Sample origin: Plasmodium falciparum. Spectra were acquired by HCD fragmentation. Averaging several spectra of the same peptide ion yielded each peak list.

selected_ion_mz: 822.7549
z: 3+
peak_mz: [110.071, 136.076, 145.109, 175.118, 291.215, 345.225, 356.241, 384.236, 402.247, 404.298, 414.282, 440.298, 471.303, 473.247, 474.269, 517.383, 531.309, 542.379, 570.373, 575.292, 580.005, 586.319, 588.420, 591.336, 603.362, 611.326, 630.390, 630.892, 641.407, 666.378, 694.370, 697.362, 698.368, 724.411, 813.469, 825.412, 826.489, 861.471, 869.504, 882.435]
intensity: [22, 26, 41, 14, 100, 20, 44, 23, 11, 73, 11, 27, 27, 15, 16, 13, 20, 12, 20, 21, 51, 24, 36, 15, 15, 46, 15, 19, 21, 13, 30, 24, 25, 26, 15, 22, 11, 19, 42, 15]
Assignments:
y1: 175.118
y3: 345.225
y4: 474.269
y5: 611.326
y6: 724.411
y7: 861.471
y10++: 586.319
b3: 531.309
b4: 694.370
b5: 825.412
b6: 882.435
a4: 666.378
internal PVNHLH: 698.368
H immonium: 110.071
Y immonium: 136.076
whole tag: 145.109
Possible sequences:
- [+144.1021]-LIC[+57.0215]YMGTPNTPVNHLHEGIR, 99%
Mods: an iTRAQ 4-plex tag on the N-terminus and carbamidomethylation on C3
Molecular formula: C105[13C]3H172N31[15N]O30S2
Calculated mass: 2465.2430 Da
Share of listed intensity explained: 36%
Cleavages seen: 11 of 19
Residues whose order the peaks leave open: L1-C3, T7-T10, P11-N13, G18-I19